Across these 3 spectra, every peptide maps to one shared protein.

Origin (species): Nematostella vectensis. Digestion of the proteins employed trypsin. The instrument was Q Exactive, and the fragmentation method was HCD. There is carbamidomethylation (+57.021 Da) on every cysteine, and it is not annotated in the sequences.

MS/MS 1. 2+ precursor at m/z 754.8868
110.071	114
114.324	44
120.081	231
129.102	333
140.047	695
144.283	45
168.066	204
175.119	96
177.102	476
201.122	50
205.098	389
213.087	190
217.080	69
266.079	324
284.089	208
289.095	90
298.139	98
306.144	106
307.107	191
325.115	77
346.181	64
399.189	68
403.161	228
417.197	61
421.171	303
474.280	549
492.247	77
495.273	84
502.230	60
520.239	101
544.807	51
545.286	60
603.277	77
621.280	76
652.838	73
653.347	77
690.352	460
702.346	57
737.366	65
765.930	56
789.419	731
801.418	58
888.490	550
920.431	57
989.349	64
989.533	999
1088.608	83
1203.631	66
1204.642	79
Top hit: GFTDVTVVTDKGNR (very strong)
Assigned peaks: {"989.533": "y9", "789.419": "y7", "888.490": "y8", "474.280": "y4", "177.102": "a2", "690.352": "y6", "205.098": "b2", "421.171": "b4", "120.081": "imm. F", "403.161": "b4-H2O", "306.144": "b3", "520.239": "b5", "175.119": "y1", "495.273": "y9++", "1088.608": "y10", "1204.642": "y11 13C", "603.277": "b6-H2O", "492.247": "a5", "621.280": "b6", "652.838": "y12++", "217.080": "internal TD", "1203.631": "y11", "346.181": "y3", "417.197": "internal TDVT", "502.230": "b5-H2O", "801.418": "b8-H2O", "702.346": "b7-H2O", "544.807": "y10++", "201.122": "internal VT"}

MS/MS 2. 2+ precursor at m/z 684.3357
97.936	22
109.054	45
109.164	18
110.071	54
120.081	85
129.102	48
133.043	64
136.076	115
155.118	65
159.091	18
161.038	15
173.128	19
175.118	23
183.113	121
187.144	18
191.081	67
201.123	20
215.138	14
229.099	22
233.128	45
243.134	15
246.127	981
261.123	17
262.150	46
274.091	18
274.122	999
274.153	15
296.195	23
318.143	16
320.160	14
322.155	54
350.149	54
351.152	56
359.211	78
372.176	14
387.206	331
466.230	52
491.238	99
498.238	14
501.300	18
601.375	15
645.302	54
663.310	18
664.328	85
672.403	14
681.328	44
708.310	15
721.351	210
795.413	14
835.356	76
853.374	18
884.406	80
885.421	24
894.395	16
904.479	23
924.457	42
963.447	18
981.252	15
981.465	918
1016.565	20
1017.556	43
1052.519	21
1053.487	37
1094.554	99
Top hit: CLIPYGPTFGDK (very strong)
Assigned peaks: {"274.122": "b2", "246.127": "a2", "981.465": "y9", "387.206": "b3", "721.351": "y7", "136.076": "imm. Y", "1094.554": "y10", "491.238": "y9++", "120.081": "imm. F", "664.328": "y6", "359.211": "a3", "133.043": "a1", "466.230": "y4", "129.102": "y1-H2O", "233.128": "internal PY-CO", "663.310": "internal PYGPTF", "261.123": "internal PY", "318.143": "internal PYG"}

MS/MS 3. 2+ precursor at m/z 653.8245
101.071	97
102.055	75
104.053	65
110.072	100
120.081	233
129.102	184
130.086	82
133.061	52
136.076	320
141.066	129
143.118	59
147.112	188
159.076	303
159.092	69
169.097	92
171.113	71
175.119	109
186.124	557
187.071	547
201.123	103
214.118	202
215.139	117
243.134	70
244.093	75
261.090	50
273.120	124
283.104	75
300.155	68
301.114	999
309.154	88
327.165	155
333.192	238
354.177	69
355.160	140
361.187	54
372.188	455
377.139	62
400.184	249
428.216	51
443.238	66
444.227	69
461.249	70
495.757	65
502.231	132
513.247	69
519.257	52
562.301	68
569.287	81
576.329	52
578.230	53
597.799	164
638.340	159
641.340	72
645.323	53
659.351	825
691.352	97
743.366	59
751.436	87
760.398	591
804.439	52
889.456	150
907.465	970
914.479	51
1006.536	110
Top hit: GENVFTPTQWK (very strong)
Assigned peaks: {"301.114": "b3", "907.465": "y7", "659.351": "y5", "760.398": "y6", "186.124": "internal NV-CO", "187.071": "b2", "372.188": "y6-NH3++", "159.076": "a2", "400.184": "b4", "333.192": "y2", "120.081": "imm. F", "214.118": "internal NV", "147.112": "y1", "129.102": "y1-H2O", "327.165": "internal PTQ", "889.456": "y7-H2O", "273.120": "a3", "1006.536": "y8", "101.071": "imm. Q", "309.154": "internal PTQ-H2O", "130.086": "y1-NH3", "244.093": "internal EN", "102.055": "imm. E", "283.104": "b3-H2O", "641.340": "y5-H2O", "461.249": "y3", "513.247": "internal PTQW", "444.227": "y3-NH3", "159.092": "imm. W", "562.301": "y4", "300.155": "internal TPT", "443.238": "y3-H2O", "743.366": "y6-NH3", "361.187": "internal NVF", "428.216": "internal TPTQ"}

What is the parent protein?
Ferroptosis suppressor protein 1 (NEMVEDRAFT_v1g164994, A7S0N6).

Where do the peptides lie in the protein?
CLIPYGPTFGDK (16-27), GFTDVTVVTDKGNR (170-183), GENVFTPTQWK (308-318).

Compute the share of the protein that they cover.
37 of its 326 residues (11%).